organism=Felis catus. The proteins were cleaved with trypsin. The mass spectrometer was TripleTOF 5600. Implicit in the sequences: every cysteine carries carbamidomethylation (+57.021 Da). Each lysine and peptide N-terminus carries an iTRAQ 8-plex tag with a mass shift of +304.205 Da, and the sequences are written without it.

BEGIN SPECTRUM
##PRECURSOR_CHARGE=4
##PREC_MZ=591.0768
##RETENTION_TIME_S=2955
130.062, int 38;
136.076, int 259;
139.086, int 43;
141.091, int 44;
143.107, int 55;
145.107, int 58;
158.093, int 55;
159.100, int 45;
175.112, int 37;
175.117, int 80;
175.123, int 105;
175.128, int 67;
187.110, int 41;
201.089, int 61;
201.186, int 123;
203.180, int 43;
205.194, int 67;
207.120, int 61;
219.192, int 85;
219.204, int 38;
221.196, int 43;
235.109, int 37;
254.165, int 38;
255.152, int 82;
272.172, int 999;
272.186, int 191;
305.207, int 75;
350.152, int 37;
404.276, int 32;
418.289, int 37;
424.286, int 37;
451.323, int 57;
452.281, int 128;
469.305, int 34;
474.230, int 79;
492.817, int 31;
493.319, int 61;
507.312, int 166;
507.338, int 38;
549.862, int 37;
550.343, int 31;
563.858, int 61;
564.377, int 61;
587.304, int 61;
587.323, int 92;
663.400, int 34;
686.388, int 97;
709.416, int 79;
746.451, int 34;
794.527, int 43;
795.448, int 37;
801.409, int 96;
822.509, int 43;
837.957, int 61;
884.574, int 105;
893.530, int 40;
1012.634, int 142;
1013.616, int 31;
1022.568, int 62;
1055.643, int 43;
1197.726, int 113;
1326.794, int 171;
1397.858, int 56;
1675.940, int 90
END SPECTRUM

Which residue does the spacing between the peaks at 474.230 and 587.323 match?
The separation is 113.093, consistent with leucine or isoleucine (L/I) at residue mass 113.084.

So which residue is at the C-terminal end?
Arginine, written R.

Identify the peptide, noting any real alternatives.
FKEIAEAYDVLSDPR
Confidence in the match: 0.99

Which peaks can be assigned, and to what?
136.076 imm Y, 158.093 y1-NH3, 175.117 y1, 235.109 AY internal, 272.172 y2, 424.286 a1, 452.281 b1, 474.230 y4, 507.312 b3++, 563.858 b4++, 587.323 y5, 686.388 y6, 801.409 y7, 884.574 b2, 1013.616 b3, 1197.726 b5, 1326.794 b6, 1675.940 b9